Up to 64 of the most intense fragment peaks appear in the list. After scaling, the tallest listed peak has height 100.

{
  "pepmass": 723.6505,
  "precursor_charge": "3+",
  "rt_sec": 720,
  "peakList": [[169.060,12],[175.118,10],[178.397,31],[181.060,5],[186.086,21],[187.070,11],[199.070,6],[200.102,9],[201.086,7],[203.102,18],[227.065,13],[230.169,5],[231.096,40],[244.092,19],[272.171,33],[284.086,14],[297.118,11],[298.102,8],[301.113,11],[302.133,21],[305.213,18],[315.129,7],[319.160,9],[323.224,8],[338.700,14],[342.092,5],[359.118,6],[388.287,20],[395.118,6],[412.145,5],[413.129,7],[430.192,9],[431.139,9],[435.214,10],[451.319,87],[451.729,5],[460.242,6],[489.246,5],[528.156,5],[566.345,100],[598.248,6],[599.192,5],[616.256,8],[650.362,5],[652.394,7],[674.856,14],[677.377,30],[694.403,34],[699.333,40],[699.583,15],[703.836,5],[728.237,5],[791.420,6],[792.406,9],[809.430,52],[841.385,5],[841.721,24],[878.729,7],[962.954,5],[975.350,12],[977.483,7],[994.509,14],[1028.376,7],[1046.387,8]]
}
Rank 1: TEAQGEEDDAEGQDQDK[TMTpro]
Conf.: secure, 99%
Modifications: a TMTpro tag on K17; Elemental formula: C79[13C]7H134N22[15N]2O41; Calculated mass: 2167.9314 Da; Bonds covered: 11 of 16; Measured neutral mass: 2167.930 Da; Residues the ladder does not order: T1-E2, G5-E6, E7-D9, G12-Q13
Interpreted peaks: y1 at 451.319, y2 at 566.345, y3 at 694.403, y4 at 809.430, y6 at 994.509, b2 at 231.096, b3 at 302.133, b4 at 430.192, b6 at 616.256, b9 at 975.350, b10 at 1046.387, y3-NH3 at 677.377, y3-H2O 2+ at 338.700, y4-H2O at 791.420, y4-NH3 at 792.406, y5-H2O 2+ at 460.242, y6-NH3 at 977.483, y6-NH3 2+ at 489.246, b6-H2O at 598.248, b10-H2O at 1028.376, a2 at 203.102, internal GE-H2O at 169.060, internal QG at 186.086, internal GE at 187.070, internal AQ at 200.102, internal EA at 201.086, internal QD at 244.092, internal QGE-H2O at 297.118, internal GQD at 301.113, internal QGE at 315.129, internal DQD at 359.118, internal GEED at 431.139, intact tag at 305.213

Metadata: This one is from Homo sapiens. Recorded for this sample: extract: phosphopeptide enrichment (Fe-NTA). The digestion used trypsin. Which instrument and fragmentation? Orbitrap Fusion Lumos and HCD.